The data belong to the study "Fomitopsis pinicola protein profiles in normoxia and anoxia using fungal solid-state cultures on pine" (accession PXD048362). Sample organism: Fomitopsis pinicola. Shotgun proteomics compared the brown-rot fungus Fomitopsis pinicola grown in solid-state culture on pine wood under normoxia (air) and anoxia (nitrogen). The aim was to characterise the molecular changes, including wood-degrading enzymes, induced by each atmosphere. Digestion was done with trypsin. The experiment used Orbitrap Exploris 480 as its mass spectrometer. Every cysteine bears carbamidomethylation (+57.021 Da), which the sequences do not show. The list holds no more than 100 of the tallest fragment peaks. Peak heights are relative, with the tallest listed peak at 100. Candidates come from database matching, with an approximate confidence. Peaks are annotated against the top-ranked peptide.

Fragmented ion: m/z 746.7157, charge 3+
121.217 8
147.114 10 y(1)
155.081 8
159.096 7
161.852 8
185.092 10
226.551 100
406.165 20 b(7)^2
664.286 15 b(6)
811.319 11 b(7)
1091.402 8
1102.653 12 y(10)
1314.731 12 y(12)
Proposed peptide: HPM(+15.99)PANM(+15.99)LPDPGLVFDTLLK, 90%
Modified residues: oxidation on M3 and oxidation on M7 | Calculated mass: 2237.1224 Da | Precursor error: +1.3 ppm | Explained intensity: 35% | Protein: Heme peroxidase (FOMPIDRAFT_1052690, S8DVE2) | Protein positions: 180-199 | Precursor neutral mass: 2237.125 Da